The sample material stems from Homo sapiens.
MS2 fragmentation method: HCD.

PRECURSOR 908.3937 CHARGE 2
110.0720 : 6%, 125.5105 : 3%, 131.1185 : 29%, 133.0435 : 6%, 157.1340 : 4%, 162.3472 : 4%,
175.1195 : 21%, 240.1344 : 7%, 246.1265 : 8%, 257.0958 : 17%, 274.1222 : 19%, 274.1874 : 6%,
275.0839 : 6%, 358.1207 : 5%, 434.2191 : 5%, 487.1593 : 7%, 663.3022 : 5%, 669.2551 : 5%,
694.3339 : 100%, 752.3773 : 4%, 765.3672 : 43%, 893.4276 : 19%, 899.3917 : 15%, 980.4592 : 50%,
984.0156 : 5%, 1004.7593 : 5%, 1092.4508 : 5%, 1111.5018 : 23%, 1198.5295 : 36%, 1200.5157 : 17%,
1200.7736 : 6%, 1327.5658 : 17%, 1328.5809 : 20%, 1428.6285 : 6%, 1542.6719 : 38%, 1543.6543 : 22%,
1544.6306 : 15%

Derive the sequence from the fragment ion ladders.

A neutral mass of 1814.773 Da follows from the precursor at m/z 908.3937 with charge 2+.

Start at 19.018 (water plus a proton) and follow the y series from the C-terminus:
y1 175.1195: +156.1017 = R
y2 274.1874: +99.0679 = V
y3 434.2191: +160.0317 = C(+57.02)
y5 694.3339: +260.1148 = a gap consistent with L/I + M(+15.99), or P + Y
y6 765.3672: +71.0333 = A
y7 893.4276: +128.0604 = Q
y8 980.4592: +87.0316 = S
y9 1111.5018: +131.0426 = M
y10 1198.5295: +87.0277 = S
y11 1327.5658: +129.0363 = E
y12 1428.6285: +101.0627 = T
y? 1542.6719: +114.0434 = perhaps N, or G + G
From the last y ion to the whole peptide (MH+): 273.11 = a gap consistent with C(+57.02) + L/I, or S + W

Sequence with mass gaps: [273.11 Da][114.0434 Da]TESMSQA[260.1148 Da]C[Carbamidomethyl]VR.

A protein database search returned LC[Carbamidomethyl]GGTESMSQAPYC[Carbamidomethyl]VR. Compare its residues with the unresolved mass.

The gap of 273.11 is LC[Carbamidomethyl], calculated 273.115.
The gap of 114.0434 is GG, calculated 114.043.
The gap of 260.1148 is PY, calculated 260.116.
Peptide mass: 1814.775 Da (calculated).

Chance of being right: 0.99
Fragment matches: 133.0435 imm C(cam), 175.1195 y1, 246.1265 a2, 274.1222 b2, 274.1874 y2, 434.2191 y3, 694.3339 y5, 765.3672 y6, 893.4276 y7, 899.3917 precursor-H2O++, 980.4592 y8, 1111.5018 y9, 1198.5295 y10, 1327.5658 y11, 1428.6285 y12, 1542.6719 y14